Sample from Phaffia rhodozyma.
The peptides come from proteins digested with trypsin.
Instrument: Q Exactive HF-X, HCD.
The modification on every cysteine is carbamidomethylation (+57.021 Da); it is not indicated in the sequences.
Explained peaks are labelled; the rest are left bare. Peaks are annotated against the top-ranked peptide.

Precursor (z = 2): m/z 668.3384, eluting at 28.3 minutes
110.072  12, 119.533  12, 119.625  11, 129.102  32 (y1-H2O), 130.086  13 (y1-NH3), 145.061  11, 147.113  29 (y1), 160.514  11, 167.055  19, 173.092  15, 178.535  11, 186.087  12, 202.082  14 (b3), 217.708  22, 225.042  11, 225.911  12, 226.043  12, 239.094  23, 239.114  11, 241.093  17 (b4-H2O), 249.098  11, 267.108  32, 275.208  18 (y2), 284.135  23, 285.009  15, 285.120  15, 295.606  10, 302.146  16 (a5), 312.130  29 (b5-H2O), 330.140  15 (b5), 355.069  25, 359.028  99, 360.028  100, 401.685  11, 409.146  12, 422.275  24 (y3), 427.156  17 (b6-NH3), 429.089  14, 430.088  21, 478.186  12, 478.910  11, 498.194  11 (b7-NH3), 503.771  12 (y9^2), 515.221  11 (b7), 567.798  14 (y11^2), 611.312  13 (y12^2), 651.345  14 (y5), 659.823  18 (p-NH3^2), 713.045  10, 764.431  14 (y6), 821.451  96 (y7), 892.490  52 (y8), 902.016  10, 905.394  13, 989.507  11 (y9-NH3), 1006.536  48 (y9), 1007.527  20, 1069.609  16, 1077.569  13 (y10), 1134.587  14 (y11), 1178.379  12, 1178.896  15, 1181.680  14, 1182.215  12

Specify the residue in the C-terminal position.
Lysine, written K.

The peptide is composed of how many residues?
A total of 14 residues.

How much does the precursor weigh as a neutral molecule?
From (m/z − 1.00728) × 2 we get 1334.662 Da.

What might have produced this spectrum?
GGSGANAGLNDFKK
Reliability: near certain

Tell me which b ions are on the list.
b3, b5 and b7.

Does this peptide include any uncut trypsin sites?
The chain stayed uncut after K13, which makes 1.